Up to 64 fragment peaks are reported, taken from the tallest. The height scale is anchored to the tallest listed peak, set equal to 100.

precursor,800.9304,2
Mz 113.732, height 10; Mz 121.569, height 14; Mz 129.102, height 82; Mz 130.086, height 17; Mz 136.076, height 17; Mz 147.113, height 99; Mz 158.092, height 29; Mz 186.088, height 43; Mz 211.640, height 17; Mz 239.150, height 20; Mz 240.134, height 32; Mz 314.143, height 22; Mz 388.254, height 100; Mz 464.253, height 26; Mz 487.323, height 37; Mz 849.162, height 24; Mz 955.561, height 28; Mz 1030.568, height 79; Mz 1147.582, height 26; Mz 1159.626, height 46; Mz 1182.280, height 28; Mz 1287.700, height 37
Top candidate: NAQKEESDVLVGAIK
Probability: 99%
Runners-up: none
Elemental formula: C68H117N19O25 | Calculated monoisotopic mass: 1599.8468 Da | Share of listed intensity explained: 71% | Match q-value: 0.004 | Source protein: Glutamyl-tRNA reductase (hemA, P56125) | Organism: Helicobacter pylori | Measured neutral mass: 1599.846 Da | Residues whose order the peaks leave open: N1-A2, E6-L10, G12-I14
Fragment assignments: y1-H2O = 129.10, y1-NH3 = 130.09, y1 = 147.11, a2 = 158.09, b2 = 186.09, b3 = 314.14, y4 = 388.25, y5 = 487.32, y10 = 1030.57, y11 = 1159.63, y12 = 1287.70

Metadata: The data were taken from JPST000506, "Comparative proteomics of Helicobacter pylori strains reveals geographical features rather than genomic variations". Sample conditions: organism: Helicobacter pylori. Proteolysis: trypsin.